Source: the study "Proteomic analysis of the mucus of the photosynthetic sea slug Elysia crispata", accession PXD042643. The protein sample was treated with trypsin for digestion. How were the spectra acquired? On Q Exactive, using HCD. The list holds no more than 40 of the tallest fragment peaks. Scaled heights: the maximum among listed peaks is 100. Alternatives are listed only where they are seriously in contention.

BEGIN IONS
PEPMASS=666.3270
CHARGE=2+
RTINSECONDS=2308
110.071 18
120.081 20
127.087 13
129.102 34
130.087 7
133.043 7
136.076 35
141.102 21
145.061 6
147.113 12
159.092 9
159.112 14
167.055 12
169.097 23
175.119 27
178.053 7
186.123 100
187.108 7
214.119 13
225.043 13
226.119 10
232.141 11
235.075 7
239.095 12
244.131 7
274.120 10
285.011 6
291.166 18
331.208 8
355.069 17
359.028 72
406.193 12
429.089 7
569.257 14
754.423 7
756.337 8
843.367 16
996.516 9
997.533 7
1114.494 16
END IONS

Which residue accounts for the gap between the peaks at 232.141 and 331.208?
The observed gap, 99.067, agrees with the residue mass of valine (V), 99.068.

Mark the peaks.
y_1 175.12
y_2 232.14
y_3 331.21
y_6 754.42
y_9 996.52
b_2 235.08
Imm-F 120.08
Imm-Y 136.08

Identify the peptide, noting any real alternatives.
M[Oxidation]STGANFYIVGR
Confidence: 0.99
Runners-up: none found

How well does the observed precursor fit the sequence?
m/z calculated: 666.3243. Resulting error: +4.1 ppm.

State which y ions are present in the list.
y1, y2, y3, y6 and y9.

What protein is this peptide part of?
Uncharacterized protein (RRG08_062073, A0AAE0ZI26), residues 629 to 640.